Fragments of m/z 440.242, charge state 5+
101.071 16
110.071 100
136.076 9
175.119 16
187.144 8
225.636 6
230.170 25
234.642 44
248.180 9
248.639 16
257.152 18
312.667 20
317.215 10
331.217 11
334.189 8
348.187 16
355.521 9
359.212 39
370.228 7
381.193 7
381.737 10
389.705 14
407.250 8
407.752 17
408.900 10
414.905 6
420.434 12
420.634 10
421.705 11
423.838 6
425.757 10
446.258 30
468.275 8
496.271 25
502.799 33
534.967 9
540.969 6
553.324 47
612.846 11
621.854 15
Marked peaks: 175.119 (y1); 317.215 (y3++); 381.737 (y4++); 446.258 (y5++); 502.799 (y6++); 553.324 (y7++); 621.854 (y8++); 414.905 (y8+++); 359.212 (b1); 496.271 (b2); 248.639 (b2++); 312.667 (b3++); 348.187 (b4++); 421.705 (b5++); 612.846 (y8-H2O++); 331.217 (a1); 468.275 (a2); 101.071 (imm Q); 110.071 (imm H); 230.170 (cleaved tag)
Top hit: (tmt)-EHQAM(ox)LHTLEETK(tmt)R [confident, 99%]
PTMs: a TMT 6/10/11-plex tag on the N-terminus, oxidation on M5 and a TMT 6/10/11-plex tag on K13 | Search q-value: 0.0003 | Neutral mass: 2196.174 Da

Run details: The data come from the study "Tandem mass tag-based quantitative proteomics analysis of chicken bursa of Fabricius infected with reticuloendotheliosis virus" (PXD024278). The sample comes from Gallus gallus. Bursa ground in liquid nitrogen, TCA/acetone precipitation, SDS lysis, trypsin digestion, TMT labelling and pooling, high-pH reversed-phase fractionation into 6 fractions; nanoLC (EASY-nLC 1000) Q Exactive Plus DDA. Sample conditions: strain: specific-pathogen-free chicken; material: bursa of Fabricius; fraction: 8. The peptides result from digestion with trypsin. Data were collected with HCD fragmentation on Q Exactive Plus.